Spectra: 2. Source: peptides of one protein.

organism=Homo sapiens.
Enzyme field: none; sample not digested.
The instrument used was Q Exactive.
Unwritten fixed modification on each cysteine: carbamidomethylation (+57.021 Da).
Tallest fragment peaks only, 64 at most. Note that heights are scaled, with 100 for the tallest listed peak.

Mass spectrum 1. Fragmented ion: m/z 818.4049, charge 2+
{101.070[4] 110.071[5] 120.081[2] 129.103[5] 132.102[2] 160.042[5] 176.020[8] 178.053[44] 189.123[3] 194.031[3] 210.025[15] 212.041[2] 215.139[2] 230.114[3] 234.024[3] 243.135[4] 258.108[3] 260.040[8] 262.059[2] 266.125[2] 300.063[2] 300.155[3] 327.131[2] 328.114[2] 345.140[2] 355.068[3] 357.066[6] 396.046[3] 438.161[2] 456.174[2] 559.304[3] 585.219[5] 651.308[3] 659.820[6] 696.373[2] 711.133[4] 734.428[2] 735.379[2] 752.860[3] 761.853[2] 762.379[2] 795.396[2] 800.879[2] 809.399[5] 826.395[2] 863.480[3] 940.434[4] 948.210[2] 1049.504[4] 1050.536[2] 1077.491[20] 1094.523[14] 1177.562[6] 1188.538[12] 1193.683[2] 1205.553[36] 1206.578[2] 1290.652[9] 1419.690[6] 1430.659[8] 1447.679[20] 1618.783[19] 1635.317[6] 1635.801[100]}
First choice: [-17.0265]-QDTQEKLNHQLEGL (prob. 99%)
Peak annotations: 101.070 Imm-Q; 110.071 Imm-H; 132.102 y1; 189.123 y2; 300.155 y3-H2O; 327.131 internal-DTQ-H2O; 328.114 b3; 345.140 internal-DTQ; 438.161 b4-H2O; 456.174 b4; 559.304 y5; 585.219 b5; 651.308 b11-NH3 2+; 659.820 b11 2+; 696.373 y6; 752.860 b13 2+; 809.399 parent-H2O 2+; 826.395 b7; 940.434 b8; 1049.504 a9; 1077.491 b9; 1177.562 a10; 1188.538 b10-NH3; 1205.553 b10; 1419.690 a12; 1430.659 b12-NH3; 1447.679 b12; 1635.801 parent

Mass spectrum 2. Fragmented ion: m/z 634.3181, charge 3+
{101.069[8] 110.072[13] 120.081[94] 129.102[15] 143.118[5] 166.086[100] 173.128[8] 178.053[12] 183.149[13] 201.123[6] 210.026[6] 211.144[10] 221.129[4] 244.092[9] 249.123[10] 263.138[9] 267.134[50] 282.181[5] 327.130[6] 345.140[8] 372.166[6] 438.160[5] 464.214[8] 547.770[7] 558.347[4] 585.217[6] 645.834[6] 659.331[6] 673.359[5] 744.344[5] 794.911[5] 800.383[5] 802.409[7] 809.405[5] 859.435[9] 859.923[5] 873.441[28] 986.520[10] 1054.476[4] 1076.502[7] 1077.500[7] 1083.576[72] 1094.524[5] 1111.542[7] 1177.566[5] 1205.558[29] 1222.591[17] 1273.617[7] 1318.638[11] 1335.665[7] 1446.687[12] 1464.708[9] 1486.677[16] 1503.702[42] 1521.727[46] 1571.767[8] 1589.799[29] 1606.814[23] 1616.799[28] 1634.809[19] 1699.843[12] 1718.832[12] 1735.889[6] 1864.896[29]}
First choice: QDTQEKLNHQLEGLTF (prob. 99%)
Peak annotations: 101.069 a1; 110.072 Imm-H; 120.081 Imm-F; 166.086 y1; 244.092 b2; 249.123 y2-H2O; 267.134 y2; 327.130 b3-H2O; 345.140 b3; 547.770 b9 2+; 585.217 b5-NH3; 659.331 b11-H2O 2+; 809.405 b14-NH3 2+; 859.435 b15-H2O 2+; 859.923 b15-NH3 2+; 1076.502 b9-H2O; 1077.500 b9-NH3; 1094.524 b9; 1205.558 b10-NH3; 1222.591 b10; 1318.638 b11-NH3; 1335.665 b11; 1446.687 b12-H2O; 1464.708 b12; 1521.727 b13; 1606.814 a14; 1616.799 b14-H2O; 1634.809 b14; 1718.832 b15-NH3

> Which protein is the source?
Apolipoprotein A-IV (APOA4, P06727).

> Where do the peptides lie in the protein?
QDTQEKLNHQLEGL (228-241), QDTQEKLNHQLEGLTF (228-243).

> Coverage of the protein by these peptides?
16 of the 396 residues, or 4%.